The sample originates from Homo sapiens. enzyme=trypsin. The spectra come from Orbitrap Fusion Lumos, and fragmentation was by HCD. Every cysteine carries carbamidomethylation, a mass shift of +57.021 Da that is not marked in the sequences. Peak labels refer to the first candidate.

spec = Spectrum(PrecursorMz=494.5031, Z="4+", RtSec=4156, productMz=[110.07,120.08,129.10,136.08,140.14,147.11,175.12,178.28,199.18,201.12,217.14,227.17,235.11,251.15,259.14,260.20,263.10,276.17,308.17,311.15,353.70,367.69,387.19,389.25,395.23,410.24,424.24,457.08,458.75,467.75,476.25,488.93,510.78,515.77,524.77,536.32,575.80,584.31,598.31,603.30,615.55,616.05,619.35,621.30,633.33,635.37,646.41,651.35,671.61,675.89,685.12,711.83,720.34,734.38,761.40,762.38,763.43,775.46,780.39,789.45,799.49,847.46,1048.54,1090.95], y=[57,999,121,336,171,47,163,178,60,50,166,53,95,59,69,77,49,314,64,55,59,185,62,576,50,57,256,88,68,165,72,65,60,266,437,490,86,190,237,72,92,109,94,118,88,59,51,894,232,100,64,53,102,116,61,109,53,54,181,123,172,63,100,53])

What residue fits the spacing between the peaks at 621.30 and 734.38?
Here the gap is 113.08, a match for leucine or isoleucine (L/I) with its residue mass of 113.08.

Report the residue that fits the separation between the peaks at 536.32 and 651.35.
Observed 115.03, residue mass 115.03, matched to aspartate (D).

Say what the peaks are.
y1 +R 175.12 | y2 +T 276.17 | y3 +L 389.25 | y4 +F 536.32 | y5 +D 651.35 | y6 +E 780.39 | b3 +KEE 387.19 | b5 +PH 621.30 | b5^2+ 311.15 | b6 +L 734.38 | b6^2+ 367.69 | b7 +L 847.46 | b7^2+ 424.24 | b8^2+ +S 467.75 | b9 +N 1048.54 | b9^2+ 524.77 | b10^2+ +F 598.31 | b12^2+ +ED 720.34 | y2-NH3 259.14 | y5-H2O 633.33 | y6-H2O 762.38 | b8-H2O^2+ 458.75 | b9-H2O^2+ 515.77 | b12-NH3^2+ 711.83 | LL-CO internal 199.18 | LS internal 201.12 | LL internal 227.17 | DF-CO internal 235.11 | HL internal 251.15 | DF internal 263.10 | H immonium 110.07 | F immonium 120.08

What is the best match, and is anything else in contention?
KEEPHLLSNFEDFLTR, probability 99%